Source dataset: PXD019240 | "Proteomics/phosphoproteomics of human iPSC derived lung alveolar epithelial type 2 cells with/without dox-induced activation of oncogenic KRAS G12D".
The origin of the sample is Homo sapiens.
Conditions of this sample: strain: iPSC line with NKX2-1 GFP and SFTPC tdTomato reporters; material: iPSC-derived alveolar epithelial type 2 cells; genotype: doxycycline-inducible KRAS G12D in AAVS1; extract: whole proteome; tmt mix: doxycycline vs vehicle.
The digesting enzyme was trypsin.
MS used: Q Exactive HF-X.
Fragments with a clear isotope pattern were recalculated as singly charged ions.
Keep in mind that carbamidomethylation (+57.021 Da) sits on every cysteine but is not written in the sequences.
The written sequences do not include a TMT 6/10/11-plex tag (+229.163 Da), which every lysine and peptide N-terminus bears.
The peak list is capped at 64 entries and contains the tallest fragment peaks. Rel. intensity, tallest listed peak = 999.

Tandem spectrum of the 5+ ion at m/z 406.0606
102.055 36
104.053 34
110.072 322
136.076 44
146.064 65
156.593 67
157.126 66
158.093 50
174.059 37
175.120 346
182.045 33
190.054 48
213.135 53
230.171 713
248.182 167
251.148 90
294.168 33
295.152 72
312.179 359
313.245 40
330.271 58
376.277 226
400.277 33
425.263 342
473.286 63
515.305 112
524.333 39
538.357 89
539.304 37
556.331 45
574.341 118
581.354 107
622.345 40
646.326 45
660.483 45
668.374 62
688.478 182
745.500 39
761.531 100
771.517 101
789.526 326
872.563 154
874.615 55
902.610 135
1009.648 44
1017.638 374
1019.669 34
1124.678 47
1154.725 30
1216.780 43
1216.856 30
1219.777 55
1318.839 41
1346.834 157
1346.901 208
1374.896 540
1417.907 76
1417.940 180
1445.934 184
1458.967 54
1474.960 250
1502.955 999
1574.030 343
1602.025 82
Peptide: TKTLDKAGVLHR 0.99
Modified residues: only the fixed ones; Chemical formula: C82[13C]12H163N22[15N]3O23; Calculated monoisotopic mass: 2025.2667 Da; Precursor mass error: -0.1 ppm; Intensity explained: 74%; Cleavages seen: 10 of 11; Source protein: Rho GTPase-activating protein 27 (ARHGAP27, Q6ZUM4); Residues: 494-505; Protein's organism: Homo sapiens; Residues whose order the peaks leave open: T1-K2
Annotated peaks: H immonium (110.07) | y2²⁺ (156.59) | y1-NH3 (158.09) | y1 (175.12) | y3²⁺ (213.14) | tag ion (230.17) | y2-H2O (294.17) | y2-NH3 (295.15) | y2 (312.18) | y3 (425.26) | y4 (524.33) | y5 (581.35) | a2 (660.48) | b2 (688.48) | a3 (761.53) | b3-H2O (771.52) | b3 (789.53) | a4 (874.62) | b4 (902.61) | y7 (1009.65) | b5 (1017.64) | y8 (1124.68) | a6 (1346.90) | b6 (1374.90) | a7 (1417.94) | b7 (1445.93) | a8 (1474.96) | b8 (1502.96) | a9 (1574.03) | b9 (1602.03)